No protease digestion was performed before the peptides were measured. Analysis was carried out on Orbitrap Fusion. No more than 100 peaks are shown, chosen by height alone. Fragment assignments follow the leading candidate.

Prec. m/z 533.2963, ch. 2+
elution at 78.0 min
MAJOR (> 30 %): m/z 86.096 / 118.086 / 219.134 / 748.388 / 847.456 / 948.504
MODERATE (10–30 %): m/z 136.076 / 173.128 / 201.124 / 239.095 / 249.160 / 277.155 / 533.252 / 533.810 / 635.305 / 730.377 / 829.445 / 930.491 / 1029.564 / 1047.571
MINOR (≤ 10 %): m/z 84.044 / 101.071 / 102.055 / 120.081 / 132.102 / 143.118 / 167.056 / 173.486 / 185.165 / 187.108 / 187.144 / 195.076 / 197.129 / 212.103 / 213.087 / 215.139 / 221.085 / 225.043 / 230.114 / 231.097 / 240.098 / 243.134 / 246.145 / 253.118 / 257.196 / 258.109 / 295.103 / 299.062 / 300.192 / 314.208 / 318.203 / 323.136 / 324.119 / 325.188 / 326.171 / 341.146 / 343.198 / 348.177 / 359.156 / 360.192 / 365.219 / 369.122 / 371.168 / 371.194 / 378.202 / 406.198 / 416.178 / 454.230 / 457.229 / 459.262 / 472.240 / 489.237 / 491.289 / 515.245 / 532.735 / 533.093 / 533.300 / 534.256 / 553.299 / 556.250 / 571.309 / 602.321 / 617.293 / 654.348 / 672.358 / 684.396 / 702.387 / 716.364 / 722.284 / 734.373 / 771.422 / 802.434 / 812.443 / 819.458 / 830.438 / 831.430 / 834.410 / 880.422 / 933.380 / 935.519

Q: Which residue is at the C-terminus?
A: Valine, i.e. V.

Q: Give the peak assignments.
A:
118.09 → y_1 +V
219.13 → y_2 +T
318.20 → y_3 +V
277.16 → b_2 +YI
406.20 → b_3 +E
635.31 → b_5 +QT
748.39 → b_6 +L
847.46 → b_7 +V
948.50 → b_8 +T
201.12 → y_2-H2O
300.19 → y_3-H2O
771.42 → y_7-H2O
617.29 → b_5-H2O
730.38 → b_6-H2O
829.45 → b_7-H2O
830.44 → b_7-NH3
930.49 → b_8-H2O
249.16 → a_2
378.20 → a_3
819.46 → a_7
187.14 → int. TL-CO
197.13 → int. TL-H2O
212.10 → int. QT-H2O
215.14 → int. TL
230.11 → int. QT
240.10 → int. EQ-H2O
243.13 → int. IE
258.11 → int. EQ
314.21 → int. TLV
325.19 → int. QTL-H2O
341.15 → int. EQT-H2O
343.20 → int. QTL
359.16 → int. EQT
371.19 → int. IEQ
472.24 → int. IEQT
84.04 → immonium E-H2O
86.10 → immonium L/I
101.07 → immonium Q
102.06 → immonium E
136.08 → immonium Y

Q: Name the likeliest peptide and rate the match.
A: YIEQTLVTV
Confidence: 99%

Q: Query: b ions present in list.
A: b2, b3, b5, b6, b7 and b8.

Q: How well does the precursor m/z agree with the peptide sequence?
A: Computed m/z 533.2950, giving +2.5 ppm error.

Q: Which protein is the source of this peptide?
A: Transcriptional repressor protein YY1 (YY1, P25490), residues 145 to 153.